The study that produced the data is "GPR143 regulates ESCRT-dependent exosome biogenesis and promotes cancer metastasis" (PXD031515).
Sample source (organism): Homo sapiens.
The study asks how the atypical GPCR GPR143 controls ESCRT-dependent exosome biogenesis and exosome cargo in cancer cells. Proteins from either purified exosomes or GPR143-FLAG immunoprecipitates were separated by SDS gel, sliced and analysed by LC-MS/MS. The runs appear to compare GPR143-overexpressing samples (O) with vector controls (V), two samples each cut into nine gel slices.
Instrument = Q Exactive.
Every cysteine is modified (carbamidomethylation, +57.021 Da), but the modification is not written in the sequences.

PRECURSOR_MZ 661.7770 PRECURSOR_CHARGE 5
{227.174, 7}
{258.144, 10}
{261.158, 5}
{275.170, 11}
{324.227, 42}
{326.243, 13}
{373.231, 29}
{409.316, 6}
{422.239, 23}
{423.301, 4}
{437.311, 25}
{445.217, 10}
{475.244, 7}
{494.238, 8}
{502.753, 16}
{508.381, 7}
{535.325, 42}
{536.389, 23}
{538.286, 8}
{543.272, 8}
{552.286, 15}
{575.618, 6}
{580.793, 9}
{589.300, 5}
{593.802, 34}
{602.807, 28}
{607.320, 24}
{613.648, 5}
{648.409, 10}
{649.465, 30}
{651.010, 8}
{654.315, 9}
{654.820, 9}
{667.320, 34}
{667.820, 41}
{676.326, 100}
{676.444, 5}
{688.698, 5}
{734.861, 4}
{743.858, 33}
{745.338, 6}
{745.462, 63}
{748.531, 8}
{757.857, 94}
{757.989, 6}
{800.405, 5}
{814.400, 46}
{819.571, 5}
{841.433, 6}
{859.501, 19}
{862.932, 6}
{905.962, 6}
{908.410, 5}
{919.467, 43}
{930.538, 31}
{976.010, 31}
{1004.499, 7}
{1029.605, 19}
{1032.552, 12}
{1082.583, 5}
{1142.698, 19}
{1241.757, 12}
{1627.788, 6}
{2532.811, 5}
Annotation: 227.17: LL internal | 258.14: a3 | 261.16: LF internal | 275.17: y2 | 324.23: LPL internal | 326.24: LLV internal | 373.23: y6(2+) | 422.24: y3 | 437.31: LPLL internal | 494.24: b5 | 502.75: b9(2+) | 535.33: y4 | 543.27: b14(3+) | 552.29: b10(2+) | 575.62: b15(3+) | 589.30: b6-H2O | 593.80: b11-H2O(2+) | 602.81: b11(2+) | 607.32: b6 | 648.41: y5 | 649.47: PLLLVL internal | 651.01: b17(3+) | 667.32: b12-H2O(2+) | 667.82: b12-H2O(2+) 13C | 676.33: b12(2+) | 688.70: b18(3+) | 745.34: PHYVTM(ox) internal | 745.46: y6 | 757.86: b13(2+) | 814.40: b14(2+) | 841.43: b8 | 859.50: y7 | 862.93: b15(2+) | 919.47: b16(2+) | 930.54: y8 | 976.01: b17(2+) | 1004.50: b9 | 1029.61: y9 | 1032.55: b18(2+) | 1142.70: y10 | 1241.76: y11 | 1627.79: b14
Rank 1: GLDHAIPHYVTM(ox)YLPLLLVLVANPILFQK (prob. 99%)
Monoisotopic mass: 3303.8457 Da | Explained intensity: 84% | Backbone bonds with an ion: 22 of 28 | Protein: G-protein coupled receptor 143 (GPR143, P51810) | Species: Homo sapiens